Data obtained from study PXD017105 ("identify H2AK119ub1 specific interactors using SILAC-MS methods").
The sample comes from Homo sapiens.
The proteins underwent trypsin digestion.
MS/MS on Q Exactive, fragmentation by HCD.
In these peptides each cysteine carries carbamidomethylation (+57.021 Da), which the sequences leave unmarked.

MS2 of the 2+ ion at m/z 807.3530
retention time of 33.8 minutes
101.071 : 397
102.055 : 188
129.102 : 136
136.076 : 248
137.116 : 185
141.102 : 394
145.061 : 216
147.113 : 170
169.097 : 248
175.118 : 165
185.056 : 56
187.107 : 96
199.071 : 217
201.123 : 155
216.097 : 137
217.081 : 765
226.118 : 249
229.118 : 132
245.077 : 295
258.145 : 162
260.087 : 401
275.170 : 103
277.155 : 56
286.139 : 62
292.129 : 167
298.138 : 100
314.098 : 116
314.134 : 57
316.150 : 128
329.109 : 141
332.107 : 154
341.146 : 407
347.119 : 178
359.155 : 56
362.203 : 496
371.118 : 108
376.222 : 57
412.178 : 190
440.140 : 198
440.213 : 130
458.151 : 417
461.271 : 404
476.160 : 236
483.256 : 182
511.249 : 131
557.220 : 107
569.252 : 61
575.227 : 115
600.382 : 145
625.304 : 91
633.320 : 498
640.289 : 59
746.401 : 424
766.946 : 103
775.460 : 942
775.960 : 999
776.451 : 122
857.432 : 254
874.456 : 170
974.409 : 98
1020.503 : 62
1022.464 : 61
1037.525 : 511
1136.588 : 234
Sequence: APQDVEMK[+8.0142]DLEDES
Assignment confidence: uncertain, 50%
Other candidates: other - uncertain, 50%
Peak annotations: 101.071 = immonium Q; 102.055 = immonium E; 141.102 = a2; 169.097 = b2; 217.081 = y2-H2O; 332.107 = y3-H2O; 412.178 = b4; 483.256 = a5; 511.249 = b5; 640.289 = b6; 974.409 = y8; 1022.464 = b9